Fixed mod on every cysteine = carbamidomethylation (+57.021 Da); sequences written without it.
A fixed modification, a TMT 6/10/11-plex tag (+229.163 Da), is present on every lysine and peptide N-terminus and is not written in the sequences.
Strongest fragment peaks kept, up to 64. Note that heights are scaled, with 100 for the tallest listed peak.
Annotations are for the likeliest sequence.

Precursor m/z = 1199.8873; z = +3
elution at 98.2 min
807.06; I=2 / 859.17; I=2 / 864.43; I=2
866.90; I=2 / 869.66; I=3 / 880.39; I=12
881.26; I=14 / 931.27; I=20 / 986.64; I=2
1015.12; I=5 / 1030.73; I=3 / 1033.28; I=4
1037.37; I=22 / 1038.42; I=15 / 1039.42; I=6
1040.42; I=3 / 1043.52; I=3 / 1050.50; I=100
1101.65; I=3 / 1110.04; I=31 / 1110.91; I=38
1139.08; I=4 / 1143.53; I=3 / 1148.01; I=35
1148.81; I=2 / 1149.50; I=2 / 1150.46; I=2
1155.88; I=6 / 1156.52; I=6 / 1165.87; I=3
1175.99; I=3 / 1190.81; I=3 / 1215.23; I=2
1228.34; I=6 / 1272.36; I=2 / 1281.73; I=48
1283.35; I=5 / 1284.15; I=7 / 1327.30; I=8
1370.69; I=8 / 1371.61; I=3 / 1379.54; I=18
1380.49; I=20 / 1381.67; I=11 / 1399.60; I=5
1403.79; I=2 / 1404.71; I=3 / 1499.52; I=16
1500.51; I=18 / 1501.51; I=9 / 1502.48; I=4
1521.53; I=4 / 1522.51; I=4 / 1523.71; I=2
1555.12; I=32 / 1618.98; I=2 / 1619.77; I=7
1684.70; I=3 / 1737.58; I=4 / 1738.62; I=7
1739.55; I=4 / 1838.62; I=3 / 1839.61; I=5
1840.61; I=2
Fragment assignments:
y8 881.26
y16 1521.53
b8 1037.37
b12 1379.54
b16 1737.58
b8+i 1038.42
b12+i 1380.49
y16+i 1522.51
Suggested sequence: LYQSAGGMPGGMPGGFPGGGAPPSGGASSGPTIEEVD and a sodium ion in place of a proton (+21.982 Da), position not fixed by the fragments
Confidence in the match: 40%
Measured neutral mass: 3596.640 Da

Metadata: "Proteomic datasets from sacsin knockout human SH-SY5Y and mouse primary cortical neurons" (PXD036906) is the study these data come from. The sample is from Mus musculus. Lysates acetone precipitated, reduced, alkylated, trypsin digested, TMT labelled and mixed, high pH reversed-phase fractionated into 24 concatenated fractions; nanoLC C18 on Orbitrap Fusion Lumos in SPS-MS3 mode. Protease for the digest: trypsin. The data were collected using CID fragmentation. Fragment masses are of low resolution, good to about 0.5 m/z.